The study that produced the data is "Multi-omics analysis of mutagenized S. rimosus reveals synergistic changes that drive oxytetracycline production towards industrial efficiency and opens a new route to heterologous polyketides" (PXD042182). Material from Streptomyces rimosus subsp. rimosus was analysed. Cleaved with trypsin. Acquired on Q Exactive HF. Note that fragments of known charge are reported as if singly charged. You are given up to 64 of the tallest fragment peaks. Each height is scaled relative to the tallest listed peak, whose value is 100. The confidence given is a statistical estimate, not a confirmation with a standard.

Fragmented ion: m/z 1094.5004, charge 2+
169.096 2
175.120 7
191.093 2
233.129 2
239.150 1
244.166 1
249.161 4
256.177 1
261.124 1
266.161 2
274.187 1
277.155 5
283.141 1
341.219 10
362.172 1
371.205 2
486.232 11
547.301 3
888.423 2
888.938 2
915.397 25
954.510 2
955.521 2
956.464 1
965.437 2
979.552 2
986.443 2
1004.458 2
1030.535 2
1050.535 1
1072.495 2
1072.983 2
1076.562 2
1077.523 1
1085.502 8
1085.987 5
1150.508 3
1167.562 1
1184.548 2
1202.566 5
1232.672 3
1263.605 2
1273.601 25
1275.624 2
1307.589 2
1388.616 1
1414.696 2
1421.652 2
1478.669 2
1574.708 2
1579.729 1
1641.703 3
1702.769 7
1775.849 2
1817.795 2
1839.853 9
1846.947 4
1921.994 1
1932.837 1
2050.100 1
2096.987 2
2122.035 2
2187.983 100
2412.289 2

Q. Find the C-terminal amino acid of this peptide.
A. R = arginine.

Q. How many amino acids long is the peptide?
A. The peptide is 18 residues long.

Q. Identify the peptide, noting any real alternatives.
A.
1) VRDDQWDAPTPC[Carbamidomethyl]AEWSVR (secure)

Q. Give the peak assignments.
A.
  175.120 y1
  239.150 b2-NH3
  256.177 b2
  274.187 y2
  371.205 b3
  486.232 b4
  547.301 y4
  915.397 b7
  986.443 b8
  1004.458 y8
  1085.502 p-H2O^2
  1085.987 p-NH3^2
  1202.566 y10
  1273.601 y11
  1574.708 y13
  1641.703 b14
  1702.769 y14
  1817.795 y15
  1932.837 y16
  2187.983 p

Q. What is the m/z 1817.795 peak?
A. That peak, m/z 1817.795, is y15: the last 15 residues (DQWDAPTPCAEWSVR), charge 1+.

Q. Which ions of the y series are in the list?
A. y1, y2, y4, y8, y10, y11, y13, y14, y15 and y16.

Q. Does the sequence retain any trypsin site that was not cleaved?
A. The number of missed sites is 1: after R2.

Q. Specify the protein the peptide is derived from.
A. Mycothiol-dependent maleylpyruvate isomerase metal-binding domain-containing protein (SRIMR7_05330, A0ABY3YUE0), residues 40 to 57.